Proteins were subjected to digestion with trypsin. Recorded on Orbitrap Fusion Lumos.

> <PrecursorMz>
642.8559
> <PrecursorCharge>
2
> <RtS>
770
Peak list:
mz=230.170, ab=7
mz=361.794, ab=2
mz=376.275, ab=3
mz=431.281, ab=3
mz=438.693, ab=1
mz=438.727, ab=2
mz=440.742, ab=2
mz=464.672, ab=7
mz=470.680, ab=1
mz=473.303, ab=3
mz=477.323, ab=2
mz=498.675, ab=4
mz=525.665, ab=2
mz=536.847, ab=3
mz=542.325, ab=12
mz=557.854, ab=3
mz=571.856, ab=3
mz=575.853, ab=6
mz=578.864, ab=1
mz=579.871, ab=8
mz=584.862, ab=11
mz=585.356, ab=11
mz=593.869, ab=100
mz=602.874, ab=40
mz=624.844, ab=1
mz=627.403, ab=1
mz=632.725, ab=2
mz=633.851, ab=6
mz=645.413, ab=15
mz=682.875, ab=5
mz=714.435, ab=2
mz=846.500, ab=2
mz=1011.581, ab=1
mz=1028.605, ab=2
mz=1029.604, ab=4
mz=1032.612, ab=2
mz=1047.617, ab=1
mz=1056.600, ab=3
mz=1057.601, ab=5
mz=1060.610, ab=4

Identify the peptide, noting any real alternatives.
[+229.1629]-SRS[+79.9663]PATK[+229.1629]
Chance of being right: 99%

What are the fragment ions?
230.170 [tag ion], 376.275 [y1], 473.303 [b2], 477.323 [y2], 542.325 [b3-H3PO4], 593.869 [precursor-H3PO4++], 627.403 [y4-H2O], 633.851 [precursor-H2O++], 645.413 [y4], 714.435 [y5-H3PO4]

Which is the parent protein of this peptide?
Serine/arginine repetitive matrix protein 2 (Srrm2, Q8BTI8), residues 482 to 488.

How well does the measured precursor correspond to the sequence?
Using the theoretical m/z of 642.8575, one obtains an error of -2.5 ppm.

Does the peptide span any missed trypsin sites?
1 found, after R2.